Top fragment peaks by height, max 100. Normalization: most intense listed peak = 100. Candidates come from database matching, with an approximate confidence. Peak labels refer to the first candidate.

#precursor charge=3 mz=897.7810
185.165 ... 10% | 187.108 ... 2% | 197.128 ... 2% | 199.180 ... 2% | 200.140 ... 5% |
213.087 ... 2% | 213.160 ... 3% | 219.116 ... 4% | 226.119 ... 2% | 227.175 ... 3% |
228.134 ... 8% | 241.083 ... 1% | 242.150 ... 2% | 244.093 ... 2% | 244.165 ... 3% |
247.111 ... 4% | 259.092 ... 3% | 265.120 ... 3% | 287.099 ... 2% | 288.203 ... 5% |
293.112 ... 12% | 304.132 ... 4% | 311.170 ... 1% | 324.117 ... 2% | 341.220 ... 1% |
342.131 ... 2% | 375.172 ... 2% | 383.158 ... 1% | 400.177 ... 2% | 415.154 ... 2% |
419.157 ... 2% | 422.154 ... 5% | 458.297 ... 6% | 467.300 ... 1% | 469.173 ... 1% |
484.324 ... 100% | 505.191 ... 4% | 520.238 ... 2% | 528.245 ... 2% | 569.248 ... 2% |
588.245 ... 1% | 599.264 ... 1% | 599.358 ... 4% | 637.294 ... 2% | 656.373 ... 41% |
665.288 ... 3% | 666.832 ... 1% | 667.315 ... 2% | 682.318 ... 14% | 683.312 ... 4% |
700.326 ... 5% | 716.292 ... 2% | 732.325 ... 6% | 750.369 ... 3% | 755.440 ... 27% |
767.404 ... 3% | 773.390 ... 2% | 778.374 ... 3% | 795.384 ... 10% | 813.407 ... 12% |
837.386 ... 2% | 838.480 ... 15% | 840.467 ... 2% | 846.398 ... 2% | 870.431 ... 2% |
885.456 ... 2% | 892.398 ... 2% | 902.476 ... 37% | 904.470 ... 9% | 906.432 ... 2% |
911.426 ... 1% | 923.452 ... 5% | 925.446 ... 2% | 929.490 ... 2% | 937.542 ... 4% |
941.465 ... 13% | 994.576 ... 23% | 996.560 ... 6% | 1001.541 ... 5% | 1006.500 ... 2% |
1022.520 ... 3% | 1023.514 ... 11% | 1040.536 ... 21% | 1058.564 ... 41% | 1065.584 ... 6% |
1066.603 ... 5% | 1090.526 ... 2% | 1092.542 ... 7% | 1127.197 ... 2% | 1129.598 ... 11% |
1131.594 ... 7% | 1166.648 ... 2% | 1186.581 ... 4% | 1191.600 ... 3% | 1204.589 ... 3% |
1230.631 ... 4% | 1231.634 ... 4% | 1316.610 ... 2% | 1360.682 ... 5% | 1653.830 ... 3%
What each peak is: y_4 at 484.324, y_10 at 1058.564, y_6 at 656.373, y_8 at 902.476, y_7 at 755.440, b_10 at 1040.536, y_8-CH4SO at 838.480, b_7-H2O at 682.318, b_9 at 941.465, int YE at 293.112, b_8 at 813.407, y_11 at 1129.598, b_10-NH3 at 1023.514, int VL-CO at 185.165, b_2 at 228.134, b_7 at 700.326, a_2 at 200.140, y_2 at 288.203, int YEE at 422.154, y_9 at 1001.541, b_9-H2O at 923.452, int GVM(+15.99) at 304.132, y_9-CH4SO at 937.542, int VM(+15.99) at 247.111, b_11-NH3 at 1186.581, int VM(+15.99)-CO at 219.116, y_5 at 599.358, int YE-CO at 265.120, int VL at 213.160, b_10-H2O at 1022.520, int EE at 259.092, y_12-CH4SO at 1166.648, int QVYE at 520.238, int M(+15.99)VGD at 419.157, b_5 at 528.245, int DQ at 244.093, int NGD at 287.099, int IQ at 242.150, b_4 at 400.177, int DP at 213.087, int AGVM(+15.99) at 375.172, int PV at 197.128, int NGDQ at 415.154, y_8-NH3 at 885.456, int IQV at 341.220, int EE-H2O at 241.083, y_4-NH3 at 467.300, b_4-NH3 at 383.158
Best hit: INGDQATIQVYEETAGVM(+15.99)VGDPVLR
Est. probability: 0.99
Could also be: none
Modifications: oxidation on M18; Monoisotopic mass: 2690.3221 Da; Error: -0.4 ppm; Matched intensity: 72%; Protein match: V-type proton ATPase catalytic subunit A (SMACR_07533, A0A8S8ZUJ3); Position in protein: 277-301; Organism: Sordaria macrospora; Order not shown by the fragments: I1-N2, G3-D4, A6-T7, Y11-T14, P22-V23, L24-R25

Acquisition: Species: Sordaria macrospora. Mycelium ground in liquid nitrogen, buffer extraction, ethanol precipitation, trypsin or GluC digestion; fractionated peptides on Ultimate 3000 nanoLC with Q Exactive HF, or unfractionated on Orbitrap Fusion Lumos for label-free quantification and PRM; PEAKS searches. Sample details: strain: R19027 (wild type); genotype: wild type; genome: PRJNA391581; material: mycelium; time: 7 days; medium: BMM liquid medium; method: trypsin digestion, pH 8. The proteins underwent trypsin digestion.